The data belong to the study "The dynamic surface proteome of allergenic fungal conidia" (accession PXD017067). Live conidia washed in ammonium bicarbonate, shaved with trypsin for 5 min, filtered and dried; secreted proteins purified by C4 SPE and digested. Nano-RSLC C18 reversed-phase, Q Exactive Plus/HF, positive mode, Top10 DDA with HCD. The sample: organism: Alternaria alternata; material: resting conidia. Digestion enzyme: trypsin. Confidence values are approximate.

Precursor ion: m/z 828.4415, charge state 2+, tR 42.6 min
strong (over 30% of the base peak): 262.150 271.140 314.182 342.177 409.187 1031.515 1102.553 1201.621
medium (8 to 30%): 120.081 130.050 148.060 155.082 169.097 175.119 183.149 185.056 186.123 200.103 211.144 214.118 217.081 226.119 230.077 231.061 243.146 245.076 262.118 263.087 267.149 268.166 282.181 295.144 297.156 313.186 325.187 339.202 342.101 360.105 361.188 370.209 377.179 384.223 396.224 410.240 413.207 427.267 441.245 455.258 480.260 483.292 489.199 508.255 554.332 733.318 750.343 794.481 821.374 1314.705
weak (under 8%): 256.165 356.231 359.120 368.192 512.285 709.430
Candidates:
  AGAAAIVAPIAPFEDSR - 99%
Formula: C74H118N20O23
Error: +0.3 ppm
Intensity explained: 63%
Bond coverage: 11 of 16
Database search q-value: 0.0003
Protein match: Sulfate adenylyltransferase (MET3, A0A177E1R8)
Position in protein: 470-486
Observed mass: 1654.868 Da
Stretches of unproven order: A1-A3, P9-I10, P12-E14
Fragment matches: immonium F at 120.081; AP internal at 169.097; y1+ at 175.119; PI-CO internal at 183.149; b3+ at 200.103; PI internal at 211.144; AAA internal at 214.118; ED-CO internal at 217.081; a4+ at 243.146; ED internal at 245.076; AAI internal at 256.165; y2+ at 262.150; VAP internal at 268.166; b4+ at 271.140; API internal at 282.181; a5+ at 314.182; b5+ at 342.177; y3+ at 377.179; a6+ at 427.267; b6+ at 455.258; y4-NH3+ at 489.199; b7+ at 554.332; y6-NH3+ at 733.318; y6+ at 750.343; y7+ at 821.374; y9+ at 1031.515; y10+ at 1102.553; y11+ at 1201.621; y12+ at 1314.705